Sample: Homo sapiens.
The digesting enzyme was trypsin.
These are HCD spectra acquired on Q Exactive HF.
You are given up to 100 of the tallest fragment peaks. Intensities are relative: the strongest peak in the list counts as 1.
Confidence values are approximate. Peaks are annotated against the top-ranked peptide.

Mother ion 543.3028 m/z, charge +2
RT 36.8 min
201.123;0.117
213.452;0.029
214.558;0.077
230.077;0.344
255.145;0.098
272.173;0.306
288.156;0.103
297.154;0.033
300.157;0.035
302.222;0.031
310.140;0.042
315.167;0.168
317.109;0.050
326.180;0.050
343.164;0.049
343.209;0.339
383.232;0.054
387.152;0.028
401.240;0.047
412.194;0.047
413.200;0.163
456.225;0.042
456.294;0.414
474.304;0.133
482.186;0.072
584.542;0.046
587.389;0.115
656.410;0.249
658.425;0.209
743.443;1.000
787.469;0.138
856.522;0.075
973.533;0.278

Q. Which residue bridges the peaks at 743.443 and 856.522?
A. A difference of 113.079 is observed; it matches leucine or isoleucine (L/I), residue mass 113.084.

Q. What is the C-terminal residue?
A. Arginine [R].

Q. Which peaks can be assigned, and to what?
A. {"272.173": "y2 +PR", "343.209": "y3 +A", "456.294": "y4 +I", "656.410": "y5 +K[Lactyl]", "743.443": "y6 +S", "856.522": "y7 +I", "230.077": "b3 +GGD", "343.164": "b4 +I", "255.145": "y2-NH3", "326.180": "y3-NH3", "315.167": "a4", "201.123": "int IS", "288.156": "int SK[Lactyl]", "383.232": "int ISK[Lactyl]-H2O", "401.240": "int ISK[Lactyl]"}

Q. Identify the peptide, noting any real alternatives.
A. GGDISK[Lactyl]IAPR
P(correct): 0.90
Runners-up: none

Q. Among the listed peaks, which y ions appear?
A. y2, y3, y4, y5, y6 and y7.

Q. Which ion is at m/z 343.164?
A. Assignment for m/z 343.164: b4, i.e. the first 4 residues (GGDI), charge 1+.

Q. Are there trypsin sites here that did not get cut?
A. No missed cleavages.